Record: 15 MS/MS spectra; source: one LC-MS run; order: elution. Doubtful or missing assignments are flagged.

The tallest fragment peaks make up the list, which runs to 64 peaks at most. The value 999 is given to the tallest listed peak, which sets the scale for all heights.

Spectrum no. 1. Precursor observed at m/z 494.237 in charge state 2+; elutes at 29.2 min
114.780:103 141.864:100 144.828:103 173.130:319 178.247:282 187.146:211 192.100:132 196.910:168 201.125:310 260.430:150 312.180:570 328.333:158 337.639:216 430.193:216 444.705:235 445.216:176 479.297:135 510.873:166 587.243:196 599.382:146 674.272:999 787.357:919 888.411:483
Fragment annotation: 173.130 = a2; 201.125 = b2; 312.180 = y2; 337.639 = y5 2+; 444.705 = y7 2+; 587.243 = y4; 674.272 = y5; 787.357 = y6; 888.411 = y7
Candidates, best first:
* VTLSC(cam)DHR, 0.99
Calculated monoisotopic mass: 986.4604 Da | Matched intensity: 65% | Bonds covered: 5 of 7 | Order not shown by the fragments: C5-D6, H7-R8

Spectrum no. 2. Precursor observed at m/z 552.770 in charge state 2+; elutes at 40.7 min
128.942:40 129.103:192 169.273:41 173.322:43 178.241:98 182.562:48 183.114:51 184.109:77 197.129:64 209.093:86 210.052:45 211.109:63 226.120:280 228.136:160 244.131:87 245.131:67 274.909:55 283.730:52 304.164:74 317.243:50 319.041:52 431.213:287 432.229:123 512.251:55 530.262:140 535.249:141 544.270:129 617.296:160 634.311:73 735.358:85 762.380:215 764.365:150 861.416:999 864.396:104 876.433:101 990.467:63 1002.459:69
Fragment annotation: 226.120 = b2-H2O; 244.131 = b2; 245.131 = internal PF; 304.164 = y2; 431.213 = y7 2+; 512.251 = y4-H2O; 530.262 = y4; 617.296 = y5; 764.365 = y6; 861.416 = y7
Candidates, best first:
* DKPFSPEER, 0.99
Calculated monoisotopic mass: 1103.5247 Da | Matched intensity: 50% | Bonds covered: 5 of 8 | Order not shown by the fragments: D1-K2, P6-E7, E8-R9

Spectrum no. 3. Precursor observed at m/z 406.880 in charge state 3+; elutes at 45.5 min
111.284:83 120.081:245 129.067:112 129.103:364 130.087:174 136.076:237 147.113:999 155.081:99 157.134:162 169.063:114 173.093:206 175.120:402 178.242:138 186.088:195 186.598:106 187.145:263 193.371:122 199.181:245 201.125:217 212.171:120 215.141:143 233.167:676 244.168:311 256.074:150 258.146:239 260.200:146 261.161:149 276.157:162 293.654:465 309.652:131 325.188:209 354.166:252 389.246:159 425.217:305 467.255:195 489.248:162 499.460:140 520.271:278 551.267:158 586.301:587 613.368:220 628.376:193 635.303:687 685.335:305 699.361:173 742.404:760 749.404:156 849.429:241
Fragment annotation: 129.103 = y1-H2O; 130.087 = y1-NH3; 147.113 = y1; 169.063 = b2-NH3; 186.088 = b2; 425.217 = y7 2+; 520.271 = y4; 849.429 = y7
Candidates, best first:
* ANAITLDGC(cam)RK, 0.99
Calculated monoisotopic mass: 1217.6187 Da | Matched intensity: 22% | Bonds covered: 4 of 10 | Order not shown by the fragments: A1-N2, A3-I4, T5-D7, G8-R10

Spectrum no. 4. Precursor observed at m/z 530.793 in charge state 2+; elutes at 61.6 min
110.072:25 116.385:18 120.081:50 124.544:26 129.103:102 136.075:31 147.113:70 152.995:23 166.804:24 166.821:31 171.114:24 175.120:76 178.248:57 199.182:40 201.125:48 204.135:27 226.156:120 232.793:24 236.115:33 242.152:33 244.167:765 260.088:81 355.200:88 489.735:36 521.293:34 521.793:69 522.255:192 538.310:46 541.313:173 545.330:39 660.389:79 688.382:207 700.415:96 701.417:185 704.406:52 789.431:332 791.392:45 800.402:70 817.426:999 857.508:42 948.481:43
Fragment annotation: 120.081 = immonium F; 129.103 = y1-H2O; 147.113 = y1; 226.156 = y2-H2O; 244.167 = y2; 355.200 = y3-H2O; 521.793 = p-H2O 2+; 541.313 = b5; 660.389 = a6; 688.382 = b6; 704.406 = y6; 789.431 = a7; 800.402 = b7-NH3; 817.426 = b7
Candidates, best first:
* RAEALFEPK, 0.99
Calculated monoisotopic mass: 1059.5713 Da | Matched intensity: 70% | Bonds covered: 5 of 8 | Order not shown by the fragments: R1-E3, A4-L5

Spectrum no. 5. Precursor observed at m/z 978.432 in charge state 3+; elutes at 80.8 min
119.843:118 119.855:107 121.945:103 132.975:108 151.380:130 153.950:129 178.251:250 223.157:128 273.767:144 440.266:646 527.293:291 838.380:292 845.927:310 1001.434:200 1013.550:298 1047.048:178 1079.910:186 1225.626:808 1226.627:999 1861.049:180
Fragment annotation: 440.266 = y4; 527.293 = y5; 838.380 = b8; 1001.434 = b9; 1013.550 = y10; 1225.626 = y12; 1226.627 = y12 isotope
Candidates, best first:
* SQLHDAGEYEC(cam)TSTEPDGSTQLSPPAR, 0.60
* another sequence or form, 0.40

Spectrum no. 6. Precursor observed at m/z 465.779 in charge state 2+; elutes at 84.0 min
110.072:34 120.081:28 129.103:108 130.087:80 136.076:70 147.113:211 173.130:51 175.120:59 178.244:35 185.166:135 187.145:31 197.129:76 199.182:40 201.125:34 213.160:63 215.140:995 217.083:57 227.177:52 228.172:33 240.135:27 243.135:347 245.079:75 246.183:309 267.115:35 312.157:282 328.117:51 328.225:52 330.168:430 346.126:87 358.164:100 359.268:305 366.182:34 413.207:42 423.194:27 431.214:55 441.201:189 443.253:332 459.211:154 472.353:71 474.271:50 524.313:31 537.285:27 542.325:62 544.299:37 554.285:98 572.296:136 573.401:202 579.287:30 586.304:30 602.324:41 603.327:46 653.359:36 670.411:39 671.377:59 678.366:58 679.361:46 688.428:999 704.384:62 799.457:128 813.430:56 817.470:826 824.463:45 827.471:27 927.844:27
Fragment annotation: 129.103 = y1-H2O; 130.087 = y1-NH3; 147.113 = y1; 185.166 = internal LV-CO; 199.182 = internal IL-CO; 213.160 = internal LV; 215.140 = a2; 217.083 = internal DT; 227.177 = internal IL; 228.172 = y2-H2O; 243.135 = b2; 245.079 = internal ED; 246.183 = y2; 328.117 = internal EDT-H2O; 328.225 = internal TIL; 330.168 = a3; 346.126 = internal EDT; 358.164 = b3; 359.268 = y3; 431.214 = a4; 441.201 = b4-H2O; 443.253 = internal DTIL; 459.211 = b4; 472.353 = y4; 544.299 = a5; 554.285 = b5-H2O; 572.296 = b5; 573.401 = y5; 670.411 = y6-H2O; 688.428 = y6; 799.457 = y7-H2O; 817.470 = y7
Candidates, best first:
* LEDTILVK, 0.99
Calculated monoisotopic mass: 929.5433 Da | Matched intensity: 81% | Bonds covered: 7 of 7 | Order not shown by the fragments: none

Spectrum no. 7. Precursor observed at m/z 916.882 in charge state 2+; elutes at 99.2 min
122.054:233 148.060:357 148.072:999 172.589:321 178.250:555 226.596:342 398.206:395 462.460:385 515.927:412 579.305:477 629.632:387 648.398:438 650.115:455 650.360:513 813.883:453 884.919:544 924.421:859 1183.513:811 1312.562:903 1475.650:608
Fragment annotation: 579.305 = y5; 650.360 = y6; 924.421 = y8; 1183.513 = y10; 1312.562 = y11; 1475.650 = y12
Candidates, best first:
* GANDYEC(cam)VC(cam)NAGFIDK, 0.90
Calculated monoisotopic mass: 1831.7505 Da | Matched intensity: 40% | Bonds covered: 6 of 15 | Order not shown by the fragments: G1-D4, C7-V8, C9-N10, G12-K16

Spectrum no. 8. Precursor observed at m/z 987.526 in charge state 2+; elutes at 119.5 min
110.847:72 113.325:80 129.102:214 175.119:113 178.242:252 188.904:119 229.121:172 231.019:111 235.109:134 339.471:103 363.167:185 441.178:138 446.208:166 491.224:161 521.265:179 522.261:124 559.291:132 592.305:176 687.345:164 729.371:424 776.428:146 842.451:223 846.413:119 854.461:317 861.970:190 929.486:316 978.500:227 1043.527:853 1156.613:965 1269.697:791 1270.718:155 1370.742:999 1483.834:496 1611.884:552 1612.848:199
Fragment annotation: 175.119 = y1; 235.109 = b2; 363.167 = b3; 491.224 = b5; 521.265 = y5; 522.261 = y10 2+; 592.305 = y6; 687.345 = b7-H2O; 729.371 = y7; 842.451 = y8; 861.970 = y17-NH3 2+; 929.486 = y9; 1043.527 = y10; 1156.613 = y11; 1269.697 = y12; 1370.742 = y13; 1483.834 = y14; 1611.884 = y16
Candidates, best first:
* YAQGALTLLNSLHASGTTR, 0.99
Calculated monoisotopic mass: 1973.0330 Da | Matched intensity: 72% | Bonds covered: 13 of 18 | Order not shown by the fragments: Y1-A2, G4-A5, S15-T18

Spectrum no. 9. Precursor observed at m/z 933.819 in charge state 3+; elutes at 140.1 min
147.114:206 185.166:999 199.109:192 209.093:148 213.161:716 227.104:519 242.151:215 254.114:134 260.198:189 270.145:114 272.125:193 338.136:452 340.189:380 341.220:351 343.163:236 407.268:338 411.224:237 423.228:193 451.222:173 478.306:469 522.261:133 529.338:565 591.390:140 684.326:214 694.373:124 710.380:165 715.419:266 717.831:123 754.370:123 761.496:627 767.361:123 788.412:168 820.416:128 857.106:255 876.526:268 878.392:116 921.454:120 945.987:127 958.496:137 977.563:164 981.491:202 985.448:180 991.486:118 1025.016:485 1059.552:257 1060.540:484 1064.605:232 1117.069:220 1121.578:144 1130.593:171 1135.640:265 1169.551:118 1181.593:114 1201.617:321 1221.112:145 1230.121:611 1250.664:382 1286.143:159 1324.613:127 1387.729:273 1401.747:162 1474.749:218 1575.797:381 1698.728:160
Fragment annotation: 147.114 = y1; 272.125 = b3-H2O; 343.163 = b4-H2O; 529.338 = y5; 715.419 = y6; 754.370 = b9-H2O; 958.496 = y8; 1059.552 = y9; 1130.593 = y10; 1201.617 = y11; 1401.747 = y13
Candidates, best first:
* TSTAPAATAPVTETVTVAATQDWPTLAK, 0.90
Calculated monoisotopic mass: 2798.4338 Da | Matched intensity: 16% | Bonds covered: 8 of 27 | Order not shown by the fragments: T1-V15, T16-V17, Q21-D22, P24-A27

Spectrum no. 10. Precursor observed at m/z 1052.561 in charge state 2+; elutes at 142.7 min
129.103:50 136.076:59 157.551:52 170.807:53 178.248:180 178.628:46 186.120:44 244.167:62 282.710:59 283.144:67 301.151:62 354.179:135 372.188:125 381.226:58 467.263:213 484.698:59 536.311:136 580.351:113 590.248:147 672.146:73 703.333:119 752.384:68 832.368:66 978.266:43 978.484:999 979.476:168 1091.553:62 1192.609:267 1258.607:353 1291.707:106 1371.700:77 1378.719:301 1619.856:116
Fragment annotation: 129.103 = y1-H2O; 186.120 = a3; 301.151 = internal AAGT; 354.179 = b5-H2O; 372.188 = b5; 467.263 = b6-H2O; 536.311 = y4; 580.351 = b7-H2O; 590.248 = internal PESEF; 703.333 = internal PESEFI; 752.384 = y6; 978.484 = y8; 1091.553 = y9; 1192.609 = y10; 1378.719 = y12; 1619.856 = y14
Candidates, best first:
* AAAGTILQSVTIPESEFIEK, 0.90
Calculated monoisotopic mass: 2103.1100 Da | Matched intensity: 65% | Bonds covered: 8 of 19 | Order not shown by the fragments: A1-T5, L7-Q8, S9-V10, P13-E14, S15-E16, F17-K20

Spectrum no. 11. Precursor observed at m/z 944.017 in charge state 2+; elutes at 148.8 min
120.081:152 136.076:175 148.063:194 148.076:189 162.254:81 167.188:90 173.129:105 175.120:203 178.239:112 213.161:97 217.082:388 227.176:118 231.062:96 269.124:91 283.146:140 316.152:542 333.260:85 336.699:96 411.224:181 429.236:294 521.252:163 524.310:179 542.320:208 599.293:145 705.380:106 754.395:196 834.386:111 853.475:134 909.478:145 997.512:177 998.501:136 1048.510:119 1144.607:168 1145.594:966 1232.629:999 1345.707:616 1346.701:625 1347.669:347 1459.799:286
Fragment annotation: 175.120 = y1; 213.161 = internal VL; 217.082 = b2; 227.176 = internal LL; 316.152 = b3; 411.224 = b4-H2O; 429.236 = b4; 521.252 = y4; 524.310 = b5-H2O; 542.320 = b5; 705.380 = y6; 1145.594 = y10; 1232.629 = y11; 1345.707 = y12; 1346.701 = y12 isotope
Candidates, best first:
* SEVLLLSPTLEAISVC(cam)R, 0.99
Calculated monoisotopic mass: 1886.0183 Da | Matched intensity: 61% | Bonds covered: 9 of 16 | Order not shown by the fragments: S1-E2, P8-E11, A12-I13, S14-C16

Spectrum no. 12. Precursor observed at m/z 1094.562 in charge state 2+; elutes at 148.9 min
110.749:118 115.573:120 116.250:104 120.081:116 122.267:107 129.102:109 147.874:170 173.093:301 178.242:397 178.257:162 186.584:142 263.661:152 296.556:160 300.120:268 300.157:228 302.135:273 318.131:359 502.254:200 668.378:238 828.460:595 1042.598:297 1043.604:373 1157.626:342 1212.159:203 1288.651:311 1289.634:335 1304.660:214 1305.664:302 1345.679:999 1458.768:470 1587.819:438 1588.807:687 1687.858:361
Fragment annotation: 300.120 = b3-H2O; 300.157 = internal DIA; 318.131 = b3; 502.254 = b5; 828.460 = y7; 1042.598 = y9; 1043.604 = y9 isotope; 1157.626 = y10; 1288.651 = y11; 1345.679 = y12; 1458.768 = y13; 1587.819 = y14
Candidates, best first:
* TTDIAVEIGMDTLPEIQSVR, 0.90
Calculated monoisotopic mass: 2187.1093 Da | Matched intensity: 51% | Bonds covered: 9 of 19 | Order not shown by the fragments: T1-D3, I4-A5, T12-L13, P14-R20

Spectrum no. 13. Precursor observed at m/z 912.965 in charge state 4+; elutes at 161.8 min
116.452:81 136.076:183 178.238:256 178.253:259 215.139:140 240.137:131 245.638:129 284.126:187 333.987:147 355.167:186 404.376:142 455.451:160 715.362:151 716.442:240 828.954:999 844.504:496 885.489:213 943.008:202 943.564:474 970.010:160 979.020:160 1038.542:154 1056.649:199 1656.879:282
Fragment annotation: 136.076 = immonium Y; 215.139 = internal TL; 284.126 = internal PAD; 716.442 = y7; 828.954 = y16 2+; 844.504 = y8; 885.489 = y17 2+; 943.008 = y18 2+; 943.564 = y9; 970.010 = y19-NH3 2+; 1056.649 = y10; 1656.879 = y16
Candidates, best first:
* STPEQGFNVTLEYNLADLPADTTDLVQAASALKR, 0.60
* another sequence or form, 0.40

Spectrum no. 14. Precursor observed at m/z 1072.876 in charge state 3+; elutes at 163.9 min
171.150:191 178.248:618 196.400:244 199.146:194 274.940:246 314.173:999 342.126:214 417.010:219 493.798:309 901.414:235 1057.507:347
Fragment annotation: 171.150 = a2; 199.146 = b2; 314.173 = b3; 901.414 = b8; 1057.507 = y9
Candidates, best first:
* VVDVPEDFVAFEIPDKFIVGYGLDYNQK, 0.60
* another sequence or form, 0.40

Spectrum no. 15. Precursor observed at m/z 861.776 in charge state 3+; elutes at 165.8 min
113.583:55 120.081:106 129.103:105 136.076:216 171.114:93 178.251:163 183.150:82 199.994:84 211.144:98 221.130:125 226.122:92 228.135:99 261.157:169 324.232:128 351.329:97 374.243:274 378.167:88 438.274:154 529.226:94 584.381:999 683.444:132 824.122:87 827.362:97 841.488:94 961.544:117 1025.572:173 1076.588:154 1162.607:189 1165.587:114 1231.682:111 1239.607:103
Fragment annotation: 120.081 = immonium F; 129.103 = y1-H2O; 136.076 = immonium Y; 171.114 = b2; 183.150 = internal PI-CO; 211.144 = internal PI; 226.122 = internal GAP; 228.135 = internal NL; 261.157 = y2; 324.232 = internal PIL; 374.243 = y3; 378.167 = internal DYV; 438.274 = b5; 584.381 = y5; 683.444 = y6; 961.544 = y8
Candidates, best first:
* LGAPVFGNLFQAEYDDYVPILNK, 0.90
Calculated monoisotopic mass: 2582.3057 Da | Matched intensity: 63% | Bonds covered: 7 of 22 | Order not shown by the fragments: L1-G2, A3-V5, F6-D15, D16-Y17, P19-I20, N22-K23

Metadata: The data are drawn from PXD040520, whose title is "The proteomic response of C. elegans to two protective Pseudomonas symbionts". Sampled organism(s): Caenorhabditis elegans. Protein digestion was performed with trypsin. The instrument in this experiment was Orbitrap Fusion Lumos; ions were fragmented by HCD.